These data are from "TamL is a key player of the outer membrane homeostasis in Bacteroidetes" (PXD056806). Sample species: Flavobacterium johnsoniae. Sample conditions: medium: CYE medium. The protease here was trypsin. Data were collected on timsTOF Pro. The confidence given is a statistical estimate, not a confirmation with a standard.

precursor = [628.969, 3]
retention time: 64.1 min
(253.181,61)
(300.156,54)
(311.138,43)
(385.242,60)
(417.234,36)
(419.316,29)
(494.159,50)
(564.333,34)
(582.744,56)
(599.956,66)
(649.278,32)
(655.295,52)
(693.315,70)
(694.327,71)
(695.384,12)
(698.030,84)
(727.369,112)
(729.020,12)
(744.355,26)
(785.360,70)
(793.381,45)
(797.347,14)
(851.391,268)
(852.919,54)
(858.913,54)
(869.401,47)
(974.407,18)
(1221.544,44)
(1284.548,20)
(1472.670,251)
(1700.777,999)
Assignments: y5 727.37; y10++ 693.32; y11 +S 1472.67; y12++ +L 793.38; y13 +D 1700.78; b3 +AID 300.16; b8-H2O 869.40; int YF 311.14
Possible sequences:
#1 AIDLSEEERDYFLER, 90%
Modified residues: none
Theoretical neutral mass: 1883.8901 Da
Intensity explained: 57%
Cleavages seen: 5 of 14
Protein: succinate dehydrogenase (SAMN05444388_109143, A0A1M5S6G5)
Protein's organism: Flavobacterium johnsoniae